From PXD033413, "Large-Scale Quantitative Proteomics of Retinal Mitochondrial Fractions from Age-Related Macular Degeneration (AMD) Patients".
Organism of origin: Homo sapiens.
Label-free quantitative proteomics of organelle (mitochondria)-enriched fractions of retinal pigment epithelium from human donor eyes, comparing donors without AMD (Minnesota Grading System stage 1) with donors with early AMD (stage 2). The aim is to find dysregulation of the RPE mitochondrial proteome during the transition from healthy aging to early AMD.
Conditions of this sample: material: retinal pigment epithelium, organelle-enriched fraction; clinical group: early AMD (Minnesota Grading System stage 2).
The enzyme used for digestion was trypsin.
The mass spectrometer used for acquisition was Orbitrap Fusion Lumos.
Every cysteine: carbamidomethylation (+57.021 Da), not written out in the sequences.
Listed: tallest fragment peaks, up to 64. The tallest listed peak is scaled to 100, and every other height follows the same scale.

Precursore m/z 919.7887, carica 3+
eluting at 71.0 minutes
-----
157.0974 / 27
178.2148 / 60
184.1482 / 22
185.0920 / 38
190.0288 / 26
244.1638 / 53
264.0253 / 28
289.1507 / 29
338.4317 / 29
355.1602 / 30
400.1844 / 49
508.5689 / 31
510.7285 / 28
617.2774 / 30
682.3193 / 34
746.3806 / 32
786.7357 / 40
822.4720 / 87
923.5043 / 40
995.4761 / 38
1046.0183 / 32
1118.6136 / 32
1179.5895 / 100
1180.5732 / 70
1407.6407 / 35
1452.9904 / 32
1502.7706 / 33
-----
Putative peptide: SPSQPGQSGLCGVAAAATGHTPPLAEAPK
Est. probability: 90%
Chemical formula: C117H189N35O40S; Calculated mass: 2756.3552 Da; Explained intensity: 43%; Backbone bonds with an ion: 7 of 28; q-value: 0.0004; Source protein: Protein WWC2 (WWC2, Q6AWC2); Residues: 513-541; Species: Homo sapiens; Precursor neutral mass: 2756.344 Da
Fragment ions: y25^2+ (1179.5895); y8 (822.4720); y2 (244.1638); b4 (400.1844); y9 (923.5043); b2 (185.0920); b7 (682.3193); y16 (1502.7706); a2 (157.0974)